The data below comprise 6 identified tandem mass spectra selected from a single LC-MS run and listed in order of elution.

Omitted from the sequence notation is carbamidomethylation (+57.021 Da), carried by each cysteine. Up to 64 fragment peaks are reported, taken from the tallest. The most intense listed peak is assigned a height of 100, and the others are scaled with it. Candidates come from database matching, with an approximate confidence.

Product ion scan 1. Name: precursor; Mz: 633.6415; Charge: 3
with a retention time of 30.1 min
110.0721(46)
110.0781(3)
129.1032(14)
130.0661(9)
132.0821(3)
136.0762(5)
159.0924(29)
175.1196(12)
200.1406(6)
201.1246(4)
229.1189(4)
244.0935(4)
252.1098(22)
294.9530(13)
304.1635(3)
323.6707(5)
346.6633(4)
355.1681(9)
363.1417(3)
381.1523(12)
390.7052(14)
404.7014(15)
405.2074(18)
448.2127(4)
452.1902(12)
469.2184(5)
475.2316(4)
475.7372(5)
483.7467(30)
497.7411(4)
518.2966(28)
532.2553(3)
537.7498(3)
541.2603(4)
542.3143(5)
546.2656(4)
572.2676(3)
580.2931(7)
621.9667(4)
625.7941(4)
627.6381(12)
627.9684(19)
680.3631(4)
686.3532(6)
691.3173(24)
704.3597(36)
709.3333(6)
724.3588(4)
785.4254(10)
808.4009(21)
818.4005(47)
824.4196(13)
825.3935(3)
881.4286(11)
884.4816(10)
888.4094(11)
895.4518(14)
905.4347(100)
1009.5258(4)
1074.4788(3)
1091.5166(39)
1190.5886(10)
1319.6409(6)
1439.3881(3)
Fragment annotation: y1 +R at 175.1196; y2 +E at 304.1635; y3 +T at 405.2074; y4 +L at 518.2966; y6 +AD at 704.3597; y7 +N at 818.4005; y8 +S at 905.4347; y9 +W at 1091.5166; y9^2 at 546.2656; y10 +V at 1190.5886; y11 +E at 1319.6409; y12^2 +K at 724.3588; y15^2 +NEA at 881.4286; b2 +HN at 252.1098; b3 +E at 381.1523; b4 +A at 452.1902; b5 +K at 580.2931; b6 +E at 709.3333; b6^2 at 355.1681; b7 +V at 808.4009; b7^2 at 404.7014; b8^2 +W at 497.7411; b9^2 +S at 541.2603; b12^2 +NAD at 691.3173; y6-H2O at 686.3532; y8-NH3 at 888.4094; y9-NH3 at 1074.4788; y9-NH3^2 at 537.7498; b3-H2O at 363.1417; b9-H2O^2 at 532.2553; precursor-H2O^3 at 627.6381; precursor-NH3^3 at 627.9684; AK internal at 200.1406; EV-CO internal at 201.1246; EV internal at 229.1189; NE internal at 244.0935; imm H at 110.0721; imm W at 159.0924
Sequence: HNEAKEVWSNADLTER 99%

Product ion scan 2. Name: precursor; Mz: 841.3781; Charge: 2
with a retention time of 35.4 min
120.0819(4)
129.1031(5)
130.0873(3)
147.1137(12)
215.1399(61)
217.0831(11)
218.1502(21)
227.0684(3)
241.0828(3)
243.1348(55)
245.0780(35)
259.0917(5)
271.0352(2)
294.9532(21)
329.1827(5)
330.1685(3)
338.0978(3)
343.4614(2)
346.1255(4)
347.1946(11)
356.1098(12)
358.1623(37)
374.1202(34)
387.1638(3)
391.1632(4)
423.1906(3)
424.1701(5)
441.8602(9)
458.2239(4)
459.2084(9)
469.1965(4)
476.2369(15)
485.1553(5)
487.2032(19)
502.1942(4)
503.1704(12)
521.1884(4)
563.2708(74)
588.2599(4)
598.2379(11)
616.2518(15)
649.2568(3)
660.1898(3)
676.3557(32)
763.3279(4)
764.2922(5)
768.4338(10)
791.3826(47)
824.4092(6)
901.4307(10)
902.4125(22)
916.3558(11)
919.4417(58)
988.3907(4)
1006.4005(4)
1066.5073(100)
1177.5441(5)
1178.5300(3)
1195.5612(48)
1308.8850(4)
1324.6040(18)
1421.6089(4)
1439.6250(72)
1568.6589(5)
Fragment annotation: y1 +K at 147.1137; y2 +A at 218.1502; y3 +E at 347.1946; y4 +E at 476.2369; y5 +S at 563.2708; y6 +I at 676.3557; y7 +D at 791.3826; y8 +Q at 919.4417; y9 +F at 1066.5073; y10 +E at 1195.5612; y11 +E at 1324.6040; y12 +D at 1439.6250; y13 +E at 1568.6589; b2 +LE at 243.1348; b3 +D at 358.1623; b4 +E at 487.2032; b5 +E at 616.2518; b6 +F at 763.3279; b8 +QD at 1006.4005; y1-H2O at 129.1031; y1-NH3 at 130.0873; y3-H2O at 329.1827; y4-H2O at 458.2239; y4-NH3 at 459.2084; y8-H2O at 901.4307; y8-NH3 at 902.4125; y10-H2O at 1177.5441; y10-NH3 at 1178.5300; y12-H2O at 1421.6089; b4-H2O at 469.1965; b5-H2O at 598.2379; b8-H2O at 988.3907; a2 at 215.1399; a3 at 330.1685; SE internal at 217.0831; ED-H2O internal at 227.0684; EE-H2O internal at 241.0828; ED internal at 245.0780; EE internal at 259.0917; SEE internal at 346.1255; EDE-H2O internal at 356.1098; EDE internal at 374.1202; FQD internal at 391.1632; DEEF internal at 521.1884; imm F at 120.0819
Sequence: LEDEEFQDISEEAK 99%

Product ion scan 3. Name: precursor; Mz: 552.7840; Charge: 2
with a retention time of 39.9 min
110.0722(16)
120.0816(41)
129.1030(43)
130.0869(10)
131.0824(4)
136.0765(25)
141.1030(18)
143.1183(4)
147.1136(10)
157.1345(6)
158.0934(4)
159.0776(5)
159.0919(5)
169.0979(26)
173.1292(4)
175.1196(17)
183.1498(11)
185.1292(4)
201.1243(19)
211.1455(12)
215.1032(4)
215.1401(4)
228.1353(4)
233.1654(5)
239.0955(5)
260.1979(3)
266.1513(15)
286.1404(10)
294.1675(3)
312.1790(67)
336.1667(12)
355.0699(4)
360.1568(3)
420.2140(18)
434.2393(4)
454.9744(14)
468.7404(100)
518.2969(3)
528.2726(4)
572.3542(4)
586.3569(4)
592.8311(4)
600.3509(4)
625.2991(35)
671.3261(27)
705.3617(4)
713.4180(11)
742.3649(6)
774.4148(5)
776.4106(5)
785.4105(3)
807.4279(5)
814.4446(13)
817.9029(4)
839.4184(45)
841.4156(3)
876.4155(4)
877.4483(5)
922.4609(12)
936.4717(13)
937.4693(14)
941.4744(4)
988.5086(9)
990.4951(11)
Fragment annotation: y1 +R at 175.1196; y2 +H at 312.1790; y5 +PFD at 671.3261; y5^2 at 336.1667; y6 +A at 742.3649; y7 +P at 839.4184; y7^2 at 420.2140; y8 +P at 936.4717; y8^2 at 468.7404; b2 +PA at 169.0979; b3 +P at 266.1513; b5 +PA at 434.2393; y1-NH3 at 158.0934; y2-H2O at 294.1675; a2 at 141.1030; PFD internal at 360.1568; PPAPFD internal at 625.2991; imm H at 110.0722; imm F at 120.0816; y8 iso1 at 937.4693
Sequence: PAPPAPFDHR 99%

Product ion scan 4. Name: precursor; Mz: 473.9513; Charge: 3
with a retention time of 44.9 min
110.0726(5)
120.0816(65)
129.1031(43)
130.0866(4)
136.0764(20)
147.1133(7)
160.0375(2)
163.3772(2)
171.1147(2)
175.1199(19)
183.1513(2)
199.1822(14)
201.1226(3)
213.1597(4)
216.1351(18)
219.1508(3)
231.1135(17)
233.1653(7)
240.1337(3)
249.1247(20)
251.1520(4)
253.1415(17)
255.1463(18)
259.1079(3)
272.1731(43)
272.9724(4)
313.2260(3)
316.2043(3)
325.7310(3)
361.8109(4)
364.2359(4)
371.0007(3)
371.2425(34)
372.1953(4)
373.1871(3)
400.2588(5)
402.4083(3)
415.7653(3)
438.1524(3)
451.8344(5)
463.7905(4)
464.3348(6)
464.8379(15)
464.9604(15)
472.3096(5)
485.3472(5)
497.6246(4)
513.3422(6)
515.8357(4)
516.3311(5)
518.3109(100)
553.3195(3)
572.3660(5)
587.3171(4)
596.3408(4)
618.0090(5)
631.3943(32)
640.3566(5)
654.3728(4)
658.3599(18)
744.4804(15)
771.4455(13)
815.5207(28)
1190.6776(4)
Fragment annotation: y1 +R at 175.1199; y2 +P at 272.1731; y3 +V at 371.2425; y4 +F at 518.3109; y5 +L at 631.3943; y5^2 at 316.2043; y6 +I at 744.4804; y7 +A at 815.5207; y8^2 +K at 472.3096; y2-NH3 at 255.1463; KAI internal at 313.2260; imm H at 110.0726; imm F at 120.0816
Sequence: [+42.0106]-LPSHKAILFVPR 90%

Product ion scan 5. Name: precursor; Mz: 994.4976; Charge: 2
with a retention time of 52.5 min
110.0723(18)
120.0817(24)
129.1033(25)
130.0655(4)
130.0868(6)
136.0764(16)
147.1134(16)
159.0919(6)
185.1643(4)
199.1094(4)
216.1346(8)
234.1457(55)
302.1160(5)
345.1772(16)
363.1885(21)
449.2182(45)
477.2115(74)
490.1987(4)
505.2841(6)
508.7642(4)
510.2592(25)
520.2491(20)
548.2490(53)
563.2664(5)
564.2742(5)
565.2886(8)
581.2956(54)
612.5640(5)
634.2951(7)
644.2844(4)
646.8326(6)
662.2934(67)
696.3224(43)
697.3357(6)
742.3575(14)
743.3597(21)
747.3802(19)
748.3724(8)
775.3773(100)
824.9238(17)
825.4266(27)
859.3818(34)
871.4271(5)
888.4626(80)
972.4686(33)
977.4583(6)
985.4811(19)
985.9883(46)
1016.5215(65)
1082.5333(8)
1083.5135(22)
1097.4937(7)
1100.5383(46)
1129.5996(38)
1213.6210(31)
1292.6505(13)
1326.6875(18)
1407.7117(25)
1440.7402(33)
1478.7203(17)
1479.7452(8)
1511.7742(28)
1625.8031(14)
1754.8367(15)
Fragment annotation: y1 +K at 147.1134; y2 +S at 234.1457; y3 +E at 363.1885; y4 +F at 510.2592; y5 +A at 581.2956; y6 +D at 696.3224; y7 +Y at 859.3818; y8 +L at 972.4686; y9 +Q at 1100.5383; y10 +I at 1213.6210; y11 +L at 1326.6875; y12 +N at 1440.7402; y13 +A at 1511.7742; y14^2 +H at 824.9238; b4 at 477.2115; b5 +A at 548.2490; b6 +N at 662.2934; b7 +L at 775.3773; b8 +I at 888.4626; b9 +Q at 1016.5215; b9^2 at 508.7642; b10 +L at 1129.5996; b11^2 +Y at 646.8326; b12 +D at 1407.7117; b13 +A at 1478.7203; b14 +F at 1625.8031; b15 +E at 1754.8367; y1-H2O at 129.1033; y1-NH3 at 130.0868; y2-H2O at 216.1346; y3-H2O at 345.1772; y5-NH3 at 564.2742; y9-H2O at 1082.5333; y9-NH3 at 1083.5135; y13-H2O^2 at 747.3802; b6-H2O at 644.2844; b8-NH3 at 871.4271; a4 at 449.2182; a6 at 634.2951; precursor-H2O^2 at 985.4811; precursor-NH3^2 at 985.9883; imm H at 110.0723; imm F at 120.0817; imm Y at 136.0764; y14^2 iso1 at 825.4266
Sequence: [-17.0265]-QLDHANLIQLYDAFESK 99%

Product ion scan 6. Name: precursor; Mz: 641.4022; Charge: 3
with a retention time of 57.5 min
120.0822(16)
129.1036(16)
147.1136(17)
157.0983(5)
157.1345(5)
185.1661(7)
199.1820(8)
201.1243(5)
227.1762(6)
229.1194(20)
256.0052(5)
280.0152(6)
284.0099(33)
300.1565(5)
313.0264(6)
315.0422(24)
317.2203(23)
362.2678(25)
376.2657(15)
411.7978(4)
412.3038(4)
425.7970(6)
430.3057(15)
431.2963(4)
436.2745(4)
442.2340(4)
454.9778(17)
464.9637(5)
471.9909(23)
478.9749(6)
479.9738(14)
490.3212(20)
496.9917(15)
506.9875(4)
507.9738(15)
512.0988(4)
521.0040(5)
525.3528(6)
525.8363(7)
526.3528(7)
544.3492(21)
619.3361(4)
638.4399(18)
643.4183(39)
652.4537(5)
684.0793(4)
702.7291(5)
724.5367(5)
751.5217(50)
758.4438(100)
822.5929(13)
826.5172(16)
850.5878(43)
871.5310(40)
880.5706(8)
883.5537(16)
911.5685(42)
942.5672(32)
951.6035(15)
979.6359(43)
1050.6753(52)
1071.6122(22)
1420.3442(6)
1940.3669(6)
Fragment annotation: y1 +K at 147.1136; y3 +GI at 317.2203; y4 +I at 430.3057; y5 +N at 544.3492; y6 +V at 643.4183; y7 +D at 758.4438; y8 +L at 871.5310; y9 +A at 942.5672; y10 +E at 1071.6122; b4 at 526.3528; y1-H2O at 129.1036; VEA internal at 300.1565; LDVN internal at 442.2340
Sequence: [+42.0106]-KARKLLVEALDVNIGIK 95%

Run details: The sample analysed here came from Homo sapiens. Spectra were acquired by HCD fragmentation.